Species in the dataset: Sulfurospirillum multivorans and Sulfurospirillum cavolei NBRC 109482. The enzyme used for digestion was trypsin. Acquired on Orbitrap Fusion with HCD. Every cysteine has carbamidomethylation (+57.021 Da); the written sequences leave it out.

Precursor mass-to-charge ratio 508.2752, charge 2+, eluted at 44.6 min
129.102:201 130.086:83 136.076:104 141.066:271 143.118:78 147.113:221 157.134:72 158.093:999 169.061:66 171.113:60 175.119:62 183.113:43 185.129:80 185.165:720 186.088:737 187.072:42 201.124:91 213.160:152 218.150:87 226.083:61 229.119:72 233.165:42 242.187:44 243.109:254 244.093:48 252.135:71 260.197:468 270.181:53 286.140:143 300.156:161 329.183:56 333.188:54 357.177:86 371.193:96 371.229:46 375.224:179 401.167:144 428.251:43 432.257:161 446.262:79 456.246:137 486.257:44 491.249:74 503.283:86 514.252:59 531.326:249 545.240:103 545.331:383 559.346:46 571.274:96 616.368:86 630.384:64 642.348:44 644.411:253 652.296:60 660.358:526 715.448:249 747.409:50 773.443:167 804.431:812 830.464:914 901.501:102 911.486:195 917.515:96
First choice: NAGLDGLDLK
Estimated probability: 99%
Modifications: none
Formula: C43H74N12O16
Calculated monoisotopic mass: 1014.5346 Da
Error: +1.3 ppm
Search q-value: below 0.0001
Organism: Sulfurospirillum multivorans
Observed mass: 1014.536 Da
Order taken from the database: G6-L7
Peaks accounted for:
ion	m/z
y1	147.113
y2	260.197
y3	375.224
y5	545.331
y6	660.358
y7	773.443
y8	830.464
y9	901.501
b2	186.088
b3	243.109
y1-H2O	129.102
y1-NH3	130.086
y2-H2O	242.187
y6-H2O	642.348
b2-NH3	169.061
b3-NH3	226.083
a2	158.093
internal-GL-CO	143.118
internal-GL	171.113
internal-LD-CO	201.124
internal-LD	229.119
internal-GLD	286.140
internal-AGLD	357.177
internal-DGLD	401.167
Probably mixed in: VIGMINEIK, 2+, precursor 508.79. Ions: b2 213.160, b3 270.181, y4 503.283, y5 616.368, y6 747.409, y7 804.431, y8 917.515